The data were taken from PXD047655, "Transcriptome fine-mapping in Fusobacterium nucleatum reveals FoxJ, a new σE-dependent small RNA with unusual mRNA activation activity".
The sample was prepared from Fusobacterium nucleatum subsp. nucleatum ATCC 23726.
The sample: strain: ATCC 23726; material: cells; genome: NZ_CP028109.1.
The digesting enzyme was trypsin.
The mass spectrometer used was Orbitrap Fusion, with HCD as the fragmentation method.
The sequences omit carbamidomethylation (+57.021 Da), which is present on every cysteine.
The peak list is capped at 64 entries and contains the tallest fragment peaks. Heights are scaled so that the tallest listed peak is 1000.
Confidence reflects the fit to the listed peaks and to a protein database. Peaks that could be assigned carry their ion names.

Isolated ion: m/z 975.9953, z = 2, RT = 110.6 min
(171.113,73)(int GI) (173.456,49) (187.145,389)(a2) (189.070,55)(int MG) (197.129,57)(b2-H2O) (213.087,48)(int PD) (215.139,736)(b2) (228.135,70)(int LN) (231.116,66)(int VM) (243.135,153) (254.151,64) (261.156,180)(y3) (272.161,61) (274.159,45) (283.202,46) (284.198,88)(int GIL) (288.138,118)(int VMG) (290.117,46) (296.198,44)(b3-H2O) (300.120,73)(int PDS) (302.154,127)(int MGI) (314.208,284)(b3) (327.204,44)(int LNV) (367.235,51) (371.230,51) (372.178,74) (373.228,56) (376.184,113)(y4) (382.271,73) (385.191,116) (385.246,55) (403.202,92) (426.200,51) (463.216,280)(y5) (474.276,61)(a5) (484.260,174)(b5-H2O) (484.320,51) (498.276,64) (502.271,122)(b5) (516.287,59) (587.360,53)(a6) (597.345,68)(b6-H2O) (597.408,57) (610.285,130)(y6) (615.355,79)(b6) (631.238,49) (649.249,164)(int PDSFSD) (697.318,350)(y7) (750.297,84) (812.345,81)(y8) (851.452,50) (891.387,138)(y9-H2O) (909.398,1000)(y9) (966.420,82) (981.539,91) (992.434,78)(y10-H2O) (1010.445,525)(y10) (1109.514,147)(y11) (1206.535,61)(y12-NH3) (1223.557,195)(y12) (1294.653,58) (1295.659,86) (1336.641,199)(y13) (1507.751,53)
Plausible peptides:
1. TLVMGILNVTPDSFSDGGK, 99%
Mass error: -0.4 ppm
Intensity explained: 78%
Protein: Dihydropteroate synthase (folP, D5RF44)
Position in protein: 17-35
Protein's organism: Fusobacterium nucleatum